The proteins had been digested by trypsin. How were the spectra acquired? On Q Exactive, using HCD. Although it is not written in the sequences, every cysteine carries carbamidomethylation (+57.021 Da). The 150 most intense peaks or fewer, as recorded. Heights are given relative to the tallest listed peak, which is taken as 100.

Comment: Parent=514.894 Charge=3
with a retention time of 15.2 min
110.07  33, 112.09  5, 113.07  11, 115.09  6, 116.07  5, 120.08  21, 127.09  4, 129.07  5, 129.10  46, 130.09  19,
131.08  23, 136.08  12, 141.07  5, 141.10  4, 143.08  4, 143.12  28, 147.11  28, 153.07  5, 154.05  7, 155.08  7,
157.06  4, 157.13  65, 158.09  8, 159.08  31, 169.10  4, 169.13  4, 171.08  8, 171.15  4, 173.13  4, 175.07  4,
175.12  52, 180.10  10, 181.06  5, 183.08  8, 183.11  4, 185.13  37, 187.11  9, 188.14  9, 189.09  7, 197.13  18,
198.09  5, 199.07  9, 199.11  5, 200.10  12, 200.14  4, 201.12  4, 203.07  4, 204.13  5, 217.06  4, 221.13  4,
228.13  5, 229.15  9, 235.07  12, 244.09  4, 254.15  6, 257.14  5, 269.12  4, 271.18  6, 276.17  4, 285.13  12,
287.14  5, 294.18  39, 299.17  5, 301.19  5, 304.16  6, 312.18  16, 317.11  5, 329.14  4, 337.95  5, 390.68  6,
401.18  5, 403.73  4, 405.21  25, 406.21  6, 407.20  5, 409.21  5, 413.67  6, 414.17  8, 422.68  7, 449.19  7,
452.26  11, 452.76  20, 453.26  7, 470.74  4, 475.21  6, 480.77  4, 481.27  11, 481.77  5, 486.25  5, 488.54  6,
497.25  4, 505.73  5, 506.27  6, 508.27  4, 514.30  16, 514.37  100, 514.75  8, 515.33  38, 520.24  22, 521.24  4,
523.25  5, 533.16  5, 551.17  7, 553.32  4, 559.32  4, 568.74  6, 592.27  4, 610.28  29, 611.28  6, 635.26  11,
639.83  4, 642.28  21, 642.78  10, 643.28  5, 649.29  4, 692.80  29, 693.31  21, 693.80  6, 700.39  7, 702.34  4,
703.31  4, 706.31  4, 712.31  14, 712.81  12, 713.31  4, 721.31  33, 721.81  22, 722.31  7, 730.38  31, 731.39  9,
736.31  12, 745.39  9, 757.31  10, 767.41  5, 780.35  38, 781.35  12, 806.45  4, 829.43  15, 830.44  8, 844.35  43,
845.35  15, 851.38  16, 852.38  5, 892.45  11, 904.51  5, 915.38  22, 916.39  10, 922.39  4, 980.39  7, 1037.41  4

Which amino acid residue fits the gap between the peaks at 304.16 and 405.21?
A gap of 101.05 fits threonine (T), residue mass 101.05.

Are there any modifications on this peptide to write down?
Modifications to report: none.

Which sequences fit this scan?
TGTFREDTDDTER, near certain

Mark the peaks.
y1 175.12 | y2 304.16 | y3 405.21 | y4 520.24 | y5 635.26 | y6 736.31 | y8 980.39 | y9^2 568.74 | y10^2 642.28 | y11^2 692.80 | y12^2 721.31 | b2 159.08 | y1-NH3 158.09 | y2-NH3 287.14 | y12-H2O^2 712.31 | b2-H2O 141.07 | a2 131.08 | RED internal 401.18 | Imm-R-NH3 112.09 | Imm-F 120.08 | y3+i 406.21 | y4+i 521.24 | y10^2+i 642.78 | y10^2+2i 643.28 | y11^2+i 693.31 | y11^2+2i 693.80 | y12-H2O^2+i 712.81 | y12-H2O^2+2i 713.31 | y12^2+i 721.81
Likely interfering peptide: LASM[Oxidation]SNDFK [z=2] - y1 147.11 | b2 185.13 | y2 294.18 | y3 409.21 | y4 523.25 | y5 610.28 | y6 757.31 | y7 844.35 | y8 915.38